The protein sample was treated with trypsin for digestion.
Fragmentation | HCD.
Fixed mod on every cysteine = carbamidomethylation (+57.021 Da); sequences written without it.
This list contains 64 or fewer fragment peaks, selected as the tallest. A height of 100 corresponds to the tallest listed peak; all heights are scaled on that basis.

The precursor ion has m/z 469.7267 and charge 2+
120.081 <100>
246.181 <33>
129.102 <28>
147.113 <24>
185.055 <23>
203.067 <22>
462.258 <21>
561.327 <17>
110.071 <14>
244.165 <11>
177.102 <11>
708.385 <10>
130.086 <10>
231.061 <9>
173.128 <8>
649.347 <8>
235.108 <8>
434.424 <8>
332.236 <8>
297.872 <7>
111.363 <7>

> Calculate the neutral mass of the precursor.
With 1.00728 as the proton mass, (m/z − 1.00728) × 2 = 937.439 Da.

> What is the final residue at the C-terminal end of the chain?
K, lysine.

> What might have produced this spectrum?
DDFVTDVK, 0.99

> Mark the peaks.
ion	m/z
y1 +K	147.113
y2 +V	246.181
y4 +TD	462.258
y5 +V	561.327
y6 +F	708.385
b2 +DD	231.061
y1-H2O	129.102
y1-NH3	130.086
a2	203.067
Imm-F	120.081

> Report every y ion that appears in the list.
y1, y2, y4, y5 and y6.